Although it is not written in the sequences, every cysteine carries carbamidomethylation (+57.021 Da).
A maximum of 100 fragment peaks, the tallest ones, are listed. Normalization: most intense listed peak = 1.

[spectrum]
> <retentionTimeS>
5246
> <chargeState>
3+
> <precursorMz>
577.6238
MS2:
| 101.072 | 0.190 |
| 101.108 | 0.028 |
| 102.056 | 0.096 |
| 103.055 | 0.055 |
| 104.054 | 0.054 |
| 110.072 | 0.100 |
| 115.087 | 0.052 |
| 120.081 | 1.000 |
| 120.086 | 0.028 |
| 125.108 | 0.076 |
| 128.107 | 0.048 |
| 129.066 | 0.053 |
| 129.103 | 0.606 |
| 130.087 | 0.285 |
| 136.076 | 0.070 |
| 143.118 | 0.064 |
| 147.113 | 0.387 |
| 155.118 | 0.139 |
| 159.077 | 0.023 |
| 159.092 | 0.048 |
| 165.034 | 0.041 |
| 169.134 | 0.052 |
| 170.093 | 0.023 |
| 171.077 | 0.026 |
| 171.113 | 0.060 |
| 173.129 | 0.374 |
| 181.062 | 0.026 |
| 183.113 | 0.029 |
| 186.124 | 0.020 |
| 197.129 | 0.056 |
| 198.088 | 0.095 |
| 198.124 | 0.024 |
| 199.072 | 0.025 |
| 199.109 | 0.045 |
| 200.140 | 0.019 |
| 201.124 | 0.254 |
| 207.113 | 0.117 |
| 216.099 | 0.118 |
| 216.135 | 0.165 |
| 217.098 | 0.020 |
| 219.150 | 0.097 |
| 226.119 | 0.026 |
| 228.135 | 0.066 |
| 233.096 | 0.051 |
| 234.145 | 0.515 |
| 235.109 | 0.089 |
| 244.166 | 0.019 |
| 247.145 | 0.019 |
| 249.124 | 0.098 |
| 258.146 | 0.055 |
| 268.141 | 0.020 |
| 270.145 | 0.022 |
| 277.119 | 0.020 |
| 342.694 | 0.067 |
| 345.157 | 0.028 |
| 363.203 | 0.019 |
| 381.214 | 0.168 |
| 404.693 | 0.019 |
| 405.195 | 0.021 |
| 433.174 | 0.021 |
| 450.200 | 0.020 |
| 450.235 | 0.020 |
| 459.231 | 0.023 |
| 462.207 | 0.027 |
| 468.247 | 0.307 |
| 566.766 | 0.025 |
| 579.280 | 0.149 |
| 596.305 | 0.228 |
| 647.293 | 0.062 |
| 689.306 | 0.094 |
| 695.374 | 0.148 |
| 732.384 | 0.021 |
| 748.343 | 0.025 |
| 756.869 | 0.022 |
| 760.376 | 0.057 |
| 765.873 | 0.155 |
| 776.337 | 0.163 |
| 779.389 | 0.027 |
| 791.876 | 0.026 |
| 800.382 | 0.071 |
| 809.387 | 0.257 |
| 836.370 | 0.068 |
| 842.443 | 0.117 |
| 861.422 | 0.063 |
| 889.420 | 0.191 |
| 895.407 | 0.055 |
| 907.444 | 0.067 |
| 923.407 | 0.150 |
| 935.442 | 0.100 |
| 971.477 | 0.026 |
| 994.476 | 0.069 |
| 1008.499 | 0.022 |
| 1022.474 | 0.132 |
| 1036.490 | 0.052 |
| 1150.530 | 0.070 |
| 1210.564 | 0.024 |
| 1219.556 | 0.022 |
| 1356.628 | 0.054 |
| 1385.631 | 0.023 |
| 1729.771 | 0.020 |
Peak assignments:
y1: 147.113
y2: 234.145
y3: 381.214
y4: 468.247
y5: 596.305
y6: 695.374
y7: 842.443
y8: 971.477
y13++: 765.873
y14++: 809.387
b2: 201.124
b7: 760.376
b8: 889.420
b9: 1036.490
y1-H2O: 129.103
y1-NH3: 130.087
y2-H2O: 216.135
y3-H2O: 363.203
y4-H2O: 450.235
y5-NH3: 579.280
y13-H2O++: 756.869
y14-H2O++: 800.382
b2-H2O: 183.113
b3-H2O: 270.145
a2: 173.129
a7: 732.384
a8: 861.422
a9: 1008.499
int SQ-H2O: 198.088
int VQ-CO: 200.140
int SF-CO: 207.113
int SQ: 216.099
int SF-H2O: 217.098
int FV-CO: 219.150
int VQ: 228.135
int SF: 235.109
int FV: 247.145
int EF-CO: 249.124
int EF: 277.119
int QSFS: 450.200
int SSQR: 459.231
Q immonium: 101.072
K immonium: 101.108
E immonium: 102.056
M immonium: 104.054
F immonium: 120.081
Putative peptide: LSSQRGMEFVQSFSK (confidence 99%)
PTMs: none; Elemental formula: C75H119N21O24S; Theoretical neutral mass: 1729.8458 Da; Precursor error: +2.2 ppm; Backbone bonds with an ion: 10 of 14; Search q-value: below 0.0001

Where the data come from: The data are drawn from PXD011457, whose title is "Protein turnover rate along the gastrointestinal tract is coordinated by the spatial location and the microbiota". Biological source: Mus musculus. Sample conditions: fraction: SAX fraction pH 11. Protein digestion was performed with trypsin. The spectra were recorded with HCD fragmentation.